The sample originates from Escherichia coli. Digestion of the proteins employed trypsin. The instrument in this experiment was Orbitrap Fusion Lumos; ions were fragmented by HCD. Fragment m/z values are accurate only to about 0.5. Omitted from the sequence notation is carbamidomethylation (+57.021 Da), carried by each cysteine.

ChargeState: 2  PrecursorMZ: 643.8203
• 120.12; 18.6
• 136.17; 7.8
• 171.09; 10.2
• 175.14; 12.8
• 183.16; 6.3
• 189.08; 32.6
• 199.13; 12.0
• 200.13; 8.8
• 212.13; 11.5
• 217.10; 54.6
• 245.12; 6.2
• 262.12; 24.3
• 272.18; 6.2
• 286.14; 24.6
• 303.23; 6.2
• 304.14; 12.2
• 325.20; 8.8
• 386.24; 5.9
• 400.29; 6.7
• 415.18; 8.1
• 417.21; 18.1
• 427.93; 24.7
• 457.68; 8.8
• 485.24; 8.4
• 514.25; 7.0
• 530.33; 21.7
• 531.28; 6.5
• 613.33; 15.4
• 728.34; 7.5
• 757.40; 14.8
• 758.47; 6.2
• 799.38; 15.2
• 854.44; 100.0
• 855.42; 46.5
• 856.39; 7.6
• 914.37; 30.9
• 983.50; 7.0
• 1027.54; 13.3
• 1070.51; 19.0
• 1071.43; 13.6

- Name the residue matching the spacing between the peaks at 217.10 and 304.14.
  Here the gap is 87.04, a match for serine (S) with its residue mass of 87.03.

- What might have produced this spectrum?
  * SESEPNLLNQR - secure

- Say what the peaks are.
  y1 175.14, a2 189.08, b2-H2O 199.13, b2 217.10, b3-H2O or y2-NH3 286.14, y2 303.23, b3 304.14, y3-NH3 400.29, b4-H2O 415.18, y3 417.21, y7++ 427.93, y4 530.33, y4 isotope 531.28, y6 or b7 757.40, y7 854.44, y7 isotope 855.42, y8 983.50, y9 1070.51, y9 isotope 1071.43

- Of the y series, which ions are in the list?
  y1, y2, y3, y4, y7, y8 and y9.

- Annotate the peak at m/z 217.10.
  Identity of m/z 217.10: b2 - the first 2 residues (SE), charge 1+.

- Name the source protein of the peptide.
  Beta-lactamase (blaCTX-M-15, A0A348AW30), residues 87 to 97.

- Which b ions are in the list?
  b2 and b3.